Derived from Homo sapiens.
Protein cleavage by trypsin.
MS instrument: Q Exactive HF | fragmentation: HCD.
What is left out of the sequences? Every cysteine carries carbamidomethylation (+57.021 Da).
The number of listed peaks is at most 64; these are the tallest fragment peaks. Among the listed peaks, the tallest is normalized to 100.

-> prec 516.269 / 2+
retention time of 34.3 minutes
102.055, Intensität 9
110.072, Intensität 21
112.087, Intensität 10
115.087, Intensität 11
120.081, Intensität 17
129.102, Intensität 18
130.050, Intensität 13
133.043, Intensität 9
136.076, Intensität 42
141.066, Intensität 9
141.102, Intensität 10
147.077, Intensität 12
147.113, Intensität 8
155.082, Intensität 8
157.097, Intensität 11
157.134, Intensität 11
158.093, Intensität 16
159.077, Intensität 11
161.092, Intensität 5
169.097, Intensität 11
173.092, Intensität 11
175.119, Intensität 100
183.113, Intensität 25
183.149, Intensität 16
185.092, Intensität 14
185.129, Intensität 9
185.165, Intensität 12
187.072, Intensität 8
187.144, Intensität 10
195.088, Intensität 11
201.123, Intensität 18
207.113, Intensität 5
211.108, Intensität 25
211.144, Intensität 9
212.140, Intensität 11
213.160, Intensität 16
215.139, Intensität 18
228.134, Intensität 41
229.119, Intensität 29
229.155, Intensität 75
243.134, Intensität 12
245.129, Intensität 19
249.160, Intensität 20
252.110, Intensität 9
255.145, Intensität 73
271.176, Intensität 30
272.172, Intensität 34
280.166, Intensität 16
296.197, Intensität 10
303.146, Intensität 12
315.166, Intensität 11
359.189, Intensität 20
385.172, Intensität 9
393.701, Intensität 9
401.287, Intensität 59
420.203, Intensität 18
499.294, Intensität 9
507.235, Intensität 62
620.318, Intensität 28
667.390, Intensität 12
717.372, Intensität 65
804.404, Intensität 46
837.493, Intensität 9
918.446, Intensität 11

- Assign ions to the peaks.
  175.119 → y1 +R
420.203 → y4 +GGM
507.235 → y5 +S
620.318 → y6 +L
717.372 → y7 +P
359.189 → y7²⁺
804.404 → y8 +S
918.446 → y9 +N
228.134 → b2 +LN
315.166 → b3 +S
158.093 → y1-NH3
393.701 → y8-H2O²⁺
211.108 → b2-NH3
112.087 → immonium R-NH3

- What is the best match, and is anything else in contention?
  LNSPLSGGMR
Assignment confidence: almost certain